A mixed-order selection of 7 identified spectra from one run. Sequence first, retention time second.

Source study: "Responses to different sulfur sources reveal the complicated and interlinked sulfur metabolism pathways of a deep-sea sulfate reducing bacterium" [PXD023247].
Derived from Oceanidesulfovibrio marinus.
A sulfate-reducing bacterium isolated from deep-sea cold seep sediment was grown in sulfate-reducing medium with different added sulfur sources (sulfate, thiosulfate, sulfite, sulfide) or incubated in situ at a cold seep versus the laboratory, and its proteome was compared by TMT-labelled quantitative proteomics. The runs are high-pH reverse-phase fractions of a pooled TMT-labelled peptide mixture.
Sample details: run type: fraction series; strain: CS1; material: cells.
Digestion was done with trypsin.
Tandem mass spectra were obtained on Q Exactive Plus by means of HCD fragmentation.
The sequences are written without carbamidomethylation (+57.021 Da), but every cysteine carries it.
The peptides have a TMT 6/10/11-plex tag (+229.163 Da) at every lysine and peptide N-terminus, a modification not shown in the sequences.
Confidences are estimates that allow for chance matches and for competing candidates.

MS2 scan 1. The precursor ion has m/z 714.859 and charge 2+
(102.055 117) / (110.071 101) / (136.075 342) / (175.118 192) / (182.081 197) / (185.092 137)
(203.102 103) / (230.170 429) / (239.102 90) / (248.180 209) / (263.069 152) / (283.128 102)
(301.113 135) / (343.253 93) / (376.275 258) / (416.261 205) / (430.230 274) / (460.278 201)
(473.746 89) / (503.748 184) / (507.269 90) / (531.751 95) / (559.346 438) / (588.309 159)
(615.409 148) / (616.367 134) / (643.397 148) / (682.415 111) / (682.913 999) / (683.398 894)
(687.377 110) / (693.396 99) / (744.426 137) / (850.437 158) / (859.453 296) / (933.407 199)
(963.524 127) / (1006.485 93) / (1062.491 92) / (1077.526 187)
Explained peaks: 136.075 = imm Y, 182.081 = y1, 230.170 = whole tag, 239.102 = y2, 301.113 = internal GQD, 460.278 = b2, 559.346 = b3, 616.367 = b4, 744.426 = b5, 859.453 = b6, 1006.485 = b7, 1077.526 = b8
ID: MVVGQDM(+15.99)AIGY [confident, 99%]
RT (min): 39.4

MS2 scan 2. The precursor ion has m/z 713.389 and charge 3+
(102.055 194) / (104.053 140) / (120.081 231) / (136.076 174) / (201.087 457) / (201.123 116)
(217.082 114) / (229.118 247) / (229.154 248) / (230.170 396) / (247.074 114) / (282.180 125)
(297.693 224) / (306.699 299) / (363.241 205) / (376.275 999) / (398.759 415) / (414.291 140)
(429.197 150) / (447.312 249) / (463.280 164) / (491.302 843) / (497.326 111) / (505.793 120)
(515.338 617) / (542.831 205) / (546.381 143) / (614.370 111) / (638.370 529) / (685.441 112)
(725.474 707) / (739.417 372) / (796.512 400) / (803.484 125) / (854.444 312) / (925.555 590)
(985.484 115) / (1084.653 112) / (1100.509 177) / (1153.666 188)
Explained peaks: 102.055 = imm E, 104.053 = imm M, 120.081 = imm F, 201.087 = internal AE, 201.123 = internal LD-28, 217.082 = internal DT, 229.118 = internal LD, 230.170 = whole tag, 247.074 = internal DM, 282.180 = internal PIA, 376.275 = y1, 414.291 = b2, 429.197 = internal AELD, 491.302 = y2, 497.326 = b3-18, 515.338 = b3, 638.370 = y3, 725.474 = b5, 739.417 = y4, 796.512 = b6, 854.444 = y5, 925.555 = b7, 985.484 = y6, 1100.509 = y7, 1153.666 = b9
ID: ALTPIAELDMDTFDK [confident, 99%]
RT (min): 55.3

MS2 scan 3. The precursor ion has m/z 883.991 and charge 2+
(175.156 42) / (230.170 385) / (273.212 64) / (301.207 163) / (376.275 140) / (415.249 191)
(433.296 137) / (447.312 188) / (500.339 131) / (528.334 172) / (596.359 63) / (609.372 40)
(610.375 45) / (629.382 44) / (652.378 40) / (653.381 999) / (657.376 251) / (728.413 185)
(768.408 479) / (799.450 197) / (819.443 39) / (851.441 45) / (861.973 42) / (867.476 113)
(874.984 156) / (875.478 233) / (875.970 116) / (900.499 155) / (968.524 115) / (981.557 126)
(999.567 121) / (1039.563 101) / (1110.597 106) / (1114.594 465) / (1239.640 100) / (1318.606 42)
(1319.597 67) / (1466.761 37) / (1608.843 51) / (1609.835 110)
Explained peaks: 230.170 = whole tag, 273.212 = a1, 301.207 = b1, 376.275 = y1, 415.249 = b2, 433.296 = y2, 500.339 = a3, 528.334 = b3, 596.359 = y3, 629.382 = a4, 653.381 = y4, 657.376 = b4, 728.413 = b5, 768.408 = y5, 799.450 = b6, 867.476 = y6, 874.984 = precursor-18^2+, 875.478 = precursor-17^2+, 900.499 = b7, 968.524 = y7, 981.557 = b8-18, 999.567 = b8, 1039.563 = y8, 1110.597 = y9, 1114.594 = b9, 1239.640 = y10, 1466.761 = y12
ID: ANIEAATVN(+0.98)GYGK [confident, 99%]
RT (min): 29.3

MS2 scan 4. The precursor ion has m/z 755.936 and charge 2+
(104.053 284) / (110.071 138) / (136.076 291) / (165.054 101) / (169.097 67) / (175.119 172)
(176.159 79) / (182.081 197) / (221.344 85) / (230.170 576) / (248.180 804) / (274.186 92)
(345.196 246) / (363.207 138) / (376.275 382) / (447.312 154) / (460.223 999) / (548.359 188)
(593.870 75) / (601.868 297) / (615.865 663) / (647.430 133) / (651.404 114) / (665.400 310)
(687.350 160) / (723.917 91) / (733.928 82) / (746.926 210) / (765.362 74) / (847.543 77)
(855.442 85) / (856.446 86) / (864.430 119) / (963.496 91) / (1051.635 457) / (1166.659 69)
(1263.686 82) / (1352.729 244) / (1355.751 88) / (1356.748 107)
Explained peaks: 230.170 = whole tag, 345.196 = b1, 376.275 = y1, 447.312 = y2, 460.223 = b2, 548.359 = y3, 647.430 = y4, 746.926 = precursor-18^2+, 765.362 = b5, 847.543 = y6, 864.430 = b6, 963.496 = b7, 1051.635 = y8, 1166.659 = y9
ID: DN(+0.98)GFTVVTAK [fairly confident, 90%]
RT (min): 34.7

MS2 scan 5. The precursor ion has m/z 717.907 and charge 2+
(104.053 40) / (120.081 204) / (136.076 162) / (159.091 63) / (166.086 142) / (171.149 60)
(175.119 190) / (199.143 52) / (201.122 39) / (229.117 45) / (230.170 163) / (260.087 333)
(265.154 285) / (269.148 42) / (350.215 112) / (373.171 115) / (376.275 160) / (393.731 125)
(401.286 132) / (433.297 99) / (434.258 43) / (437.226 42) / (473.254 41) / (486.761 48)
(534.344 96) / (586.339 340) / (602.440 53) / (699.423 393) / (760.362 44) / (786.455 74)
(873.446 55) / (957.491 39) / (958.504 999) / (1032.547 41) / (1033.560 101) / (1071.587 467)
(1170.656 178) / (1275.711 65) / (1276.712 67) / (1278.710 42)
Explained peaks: 120.081 = imm F, 166.086 = y1, 171.149 = internal VV-28, 199.143 = internal VV, 201.122 = internal IS, 229.117 = internal DL, 230.170 = whole tag, 260.087 = internal SGD, 265.154 = y2, 373.171 = internal ISGD, 473.254 = b2, 586.339 = b3, 699.423 = b4, 786.455 = b5, 958.504 = b7, 1071.587 = b8, 1170.656 = b9
ID: ENIISGDLVVF [confident, 99%]
RT (min): 57.2

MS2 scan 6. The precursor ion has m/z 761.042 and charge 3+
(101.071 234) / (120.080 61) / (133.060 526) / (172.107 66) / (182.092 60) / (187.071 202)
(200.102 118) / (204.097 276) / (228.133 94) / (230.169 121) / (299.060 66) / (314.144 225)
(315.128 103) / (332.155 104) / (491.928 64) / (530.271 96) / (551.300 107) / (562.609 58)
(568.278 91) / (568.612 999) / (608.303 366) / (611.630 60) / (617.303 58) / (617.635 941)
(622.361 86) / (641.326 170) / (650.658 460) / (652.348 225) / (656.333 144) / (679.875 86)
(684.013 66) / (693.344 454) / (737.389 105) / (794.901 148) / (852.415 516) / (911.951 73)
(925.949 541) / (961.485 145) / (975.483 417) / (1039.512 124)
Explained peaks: 101.071 = imm Q, 120.080 = imm F, 133.060 = y1, 172.107 = internal QA-28, 187.071 = y2-17, 200.102 = internal QA, 204.097 = y2, 228.133 = internal VQ, 230.169 = whole tag, 314.144 = y3-18, 315.128 = y3-17, 332.155 = y3, 551.300 = b3, 622.361 = b7^2+, 652.348 = b4, 679.875 = b8^2+, 737.389 = b9^2+, 794.901 = b10^2+, 852.415 = b11^2+, 925.949 = b12^2+, 975.483 = b13^2+, 1039.512 = b14^2+
ID: SAYTPHKDDDDFVQAN [confident, 99%]
RT (min): 23.9

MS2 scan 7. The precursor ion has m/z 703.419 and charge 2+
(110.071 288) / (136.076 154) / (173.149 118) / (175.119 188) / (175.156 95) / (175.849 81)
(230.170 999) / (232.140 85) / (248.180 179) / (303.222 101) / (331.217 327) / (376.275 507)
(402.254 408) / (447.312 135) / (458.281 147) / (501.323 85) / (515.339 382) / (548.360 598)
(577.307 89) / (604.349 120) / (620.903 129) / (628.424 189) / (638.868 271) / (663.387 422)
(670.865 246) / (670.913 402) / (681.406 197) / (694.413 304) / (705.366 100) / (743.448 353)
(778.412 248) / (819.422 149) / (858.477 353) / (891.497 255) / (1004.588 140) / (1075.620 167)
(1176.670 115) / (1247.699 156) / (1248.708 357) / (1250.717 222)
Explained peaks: 230.170 = whole tag, 303.222 = a1, 331.217 = b1, 376.275 = y1, 402.254 = b2, 447.312 = y2, 515.339 = b3, 548.360 = y3, 628.424 = b4, 663.387 = y4, 694.413 = precursor-18^2+, 743.448 = b5, 778.412 = y5, 858.477 = b6, 891.497 = y6, 1004.588 = y7, 1075.620 = y8
ID: TALLDDTAK [confident, 99%]
RT (min): 31.6